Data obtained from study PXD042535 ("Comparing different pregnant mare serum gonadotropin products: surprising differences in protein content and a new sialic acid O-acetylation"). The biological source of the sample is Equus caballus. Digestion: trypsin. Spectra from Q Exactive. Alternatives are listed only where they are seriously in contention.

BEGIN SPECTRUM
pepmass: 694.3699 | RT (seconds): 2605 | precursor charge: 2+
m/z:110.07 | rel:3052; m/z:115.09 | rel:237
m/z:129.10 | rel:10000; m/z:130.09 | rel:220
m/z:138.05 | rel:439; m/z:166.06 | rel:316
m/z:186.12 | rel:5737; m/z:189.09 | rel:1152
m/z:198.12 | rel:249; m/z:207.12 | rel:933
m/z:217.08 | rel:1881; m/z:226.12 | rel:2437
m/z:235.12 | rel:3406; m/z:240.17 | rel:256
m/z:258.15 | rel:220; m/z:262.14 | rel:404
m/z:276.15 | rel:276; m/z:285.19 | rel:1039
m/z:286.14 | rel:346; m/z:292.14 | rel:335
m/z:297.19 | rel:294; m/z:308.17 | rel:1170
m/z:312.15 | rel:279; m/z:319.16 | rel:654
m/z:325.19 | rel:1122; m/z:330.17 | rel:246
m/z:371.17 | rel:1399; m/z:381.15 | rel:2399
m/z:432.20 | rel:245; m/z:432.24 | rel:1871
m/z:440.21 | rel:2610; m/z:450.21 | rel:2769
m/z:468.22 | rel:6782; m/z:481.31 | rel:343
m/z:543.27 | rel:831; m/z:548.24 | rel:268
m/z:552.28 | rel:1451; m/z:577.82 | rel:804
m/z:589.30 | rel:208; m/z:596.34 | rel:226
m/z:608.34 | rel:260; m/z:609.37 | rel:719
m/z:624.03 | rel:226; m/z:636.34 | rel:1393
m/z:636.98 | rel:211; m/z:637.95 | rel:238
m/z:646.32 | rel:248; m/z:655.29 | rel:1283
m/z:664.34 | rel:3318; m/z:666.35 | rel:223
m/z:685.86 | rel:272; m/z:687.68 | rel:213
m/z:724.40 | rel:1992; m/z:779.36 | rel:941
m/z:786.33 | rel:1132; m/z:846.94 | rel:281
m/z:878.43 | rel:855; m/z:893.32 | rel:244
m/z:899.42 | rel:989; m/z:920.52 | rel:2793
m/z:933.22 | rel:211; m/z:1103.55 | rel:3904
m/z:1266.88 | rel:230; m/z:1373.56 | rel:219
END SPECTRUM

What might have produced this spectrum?
VGKPQVDPVPHGTG, probability 99%

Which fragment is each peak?
immonium H at 110.07, a2 at 129.10, int GK at 186.12, int PQ-CO at 198.12, int PH-CO at 207.12, int PQ at 226.12, int PH at 235.12, b3 at 285.19, int PHG at 292.14, int VDP at 312.15, int PQV at 325.19, y4 at 371.17, int PQVD at 440.21, y5-H2O at 450.21, y5 at 468.22, y11-H2O²⁺ at 543.27, y11²⁺ at 552.28, b11²⁺ at 577.82, int PVPHGT at 589.30, b6 at 609.37, int PQVDPV at 636.34, y7 at 664.34, parent-NH3²⁺ at 685.86, b7 at 724.40, y8 at 779.36, y9 at 878.43, b9 at 920.52, y11 at 1103.55

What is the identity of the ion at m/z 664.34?
You are looking at y7 at m/z 664.34, which corresponds to the last 7 residues (PVPHGTG), charge 1+.

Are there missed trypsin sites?
No site was missed.